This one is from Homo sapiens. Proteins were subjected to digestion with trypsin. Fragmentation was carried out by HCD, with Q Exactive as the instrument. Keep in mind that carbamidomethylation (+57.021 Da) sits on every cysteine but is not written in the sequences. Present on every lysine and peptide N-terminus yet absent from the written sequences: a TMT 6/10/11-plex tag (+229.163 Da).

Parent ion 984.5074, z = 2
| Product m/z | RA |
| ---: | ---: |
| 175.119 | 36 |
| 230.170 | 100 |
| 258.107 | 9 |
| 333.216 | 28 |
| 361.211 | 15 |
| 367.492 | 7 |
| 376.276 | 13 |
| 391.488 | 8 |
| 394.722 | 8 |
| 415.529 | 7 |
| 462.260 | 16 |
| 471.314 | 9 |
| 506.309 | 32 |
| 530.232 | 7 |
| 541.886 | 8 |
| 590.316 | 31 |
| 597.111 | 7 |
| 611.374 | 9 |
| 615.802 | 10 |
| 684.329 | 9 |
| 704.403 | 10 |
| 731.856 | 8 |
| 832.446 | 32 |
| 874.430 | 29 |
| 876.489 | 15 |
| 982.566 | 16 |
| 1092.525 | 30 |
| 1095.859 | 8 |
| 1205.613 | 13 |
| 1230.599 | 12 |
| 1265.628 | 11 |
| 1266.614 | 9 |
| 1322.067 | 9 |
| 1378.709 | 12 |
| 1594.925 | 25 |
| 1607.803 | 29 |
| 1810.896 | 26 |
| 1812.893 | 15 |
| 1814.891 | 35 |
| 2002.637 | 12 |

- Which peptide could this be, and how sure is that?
  #1 MTQLEMEIQEAFLR (prob. 0.99)

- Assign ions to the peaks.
  230.17 is tag ion; 175.12 is y1; 832.45 is b5; 506.31 is y4; 590.32 is b3; 1092.53 is b7; 1607.80 is y13; 333.22 is a1; 462.26 is b2; 876.49 is y7; 361.21 is b1; 1205.61 is b8; 1378.71 is y11; 1265.63 is y10; 258.11 is internal QE